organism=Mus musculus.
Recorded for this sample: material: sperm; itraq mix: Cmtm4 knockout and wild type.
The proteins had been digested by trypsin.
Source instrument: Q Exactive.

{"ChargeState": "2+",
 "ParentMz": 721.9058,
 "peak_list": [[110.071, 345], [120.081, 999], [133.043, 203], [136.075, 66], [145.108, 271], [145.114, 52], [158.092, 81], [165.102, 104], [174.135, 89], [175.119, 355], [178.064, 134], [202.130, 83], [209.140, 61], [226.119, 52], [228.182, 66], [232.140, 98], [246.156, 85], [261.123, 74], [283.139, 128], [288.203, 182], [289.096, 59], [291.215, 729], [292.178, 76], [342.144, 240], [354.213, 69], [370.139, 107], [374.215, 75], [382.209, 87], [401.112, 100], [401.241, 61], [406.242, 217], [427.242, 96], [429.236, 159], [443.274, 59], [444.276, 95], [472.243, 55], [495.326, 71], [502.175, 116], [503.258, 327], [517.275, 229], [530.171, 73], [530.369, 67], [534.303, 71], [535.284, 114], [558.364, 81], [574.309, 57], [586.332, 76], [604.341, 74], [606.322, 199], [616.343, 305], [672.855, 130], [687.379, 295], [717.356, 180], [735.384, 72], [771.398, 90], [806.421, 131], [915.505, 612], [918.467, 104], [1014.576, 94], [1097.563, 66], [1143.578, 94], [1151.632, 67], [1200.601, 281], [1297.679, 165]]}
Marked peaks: 175.119: y1, 534.303: y4, 374.215: y6²⁺, 915.505: y8, 1014.576: y9, 1151.632: y10, 292.178: b1, 429.236: b2, 158.092: y1-NH3, 517.275: y4-NH3, 616.343: y5-NH3, 401.241: a2, 283.139: PAN internal, 382.209: VPAN internal, 110.071: immonium H, 120.081: immonium F, 136.075: immonium Y, 145.108: cleaved tag
Hits:
* (itraq4)-FHVPANVPYVR, probability 99%
Modifications: an iTRAQ 4-plex tag on the N-terminus; Molecular formula: C66[13C]3H103N18[15N]O15; Mass error: +1.3 ppm; Intensity explained: 41%; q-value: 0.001; Observed mass: 1441.797 Da; Order taken from the database: P4-A5, N6-V7, P8-V10